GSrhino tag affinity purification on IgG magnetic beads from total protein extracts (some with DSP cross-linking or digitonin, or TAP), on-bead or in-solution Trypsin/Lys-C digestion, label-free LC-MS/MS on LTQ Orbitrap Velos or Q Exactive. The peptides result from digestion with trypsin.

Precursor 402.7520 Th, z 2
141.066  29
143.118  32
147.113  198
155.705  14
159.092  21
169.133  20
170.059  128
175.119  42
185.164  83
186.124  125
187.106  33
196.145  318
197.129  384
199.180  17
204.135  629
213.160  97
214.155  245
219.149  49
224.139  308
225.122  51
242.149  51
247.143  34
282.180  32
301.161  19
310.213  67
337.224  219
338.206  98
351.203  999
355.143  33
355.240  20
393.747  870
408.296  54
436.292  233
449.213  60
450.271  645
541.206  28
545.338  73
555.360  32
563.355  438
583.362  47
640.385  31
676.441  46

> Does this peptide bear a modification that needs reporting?
No.

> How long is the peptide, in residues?
7 residues long.

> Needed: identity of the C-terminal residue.
Lysine (K)

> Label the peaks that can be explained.
147.113 = y1; 204.135 = y2; 351.203 = y3; 450.271 = y4; 563.355 = y5; 282.180 = y5++; 676.441 = y6; 242.149 = b2; 186.124 = y2-H2O; 187.106 = y2-NH3; 224.139 = b2-H2O; 225.122 = b2-NH3; 337.224 = b3-H2O; 338.206 = b3-NH3; 436.292 = b4-H2O; 583.362 = b5-H2O; 640.385 = b6-H2O; 214.155 = a2; 393.747 = precursor-H2O++; 185.164 = int. IV-CO; 213.160 = int. IV; 219.149 = int. VF-CO; 247.143 = int. VF

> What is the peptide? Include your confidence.
QLIVFGK - confident, 99%

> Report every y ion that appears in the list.
y1, y2, y3, y4, y5 and y6.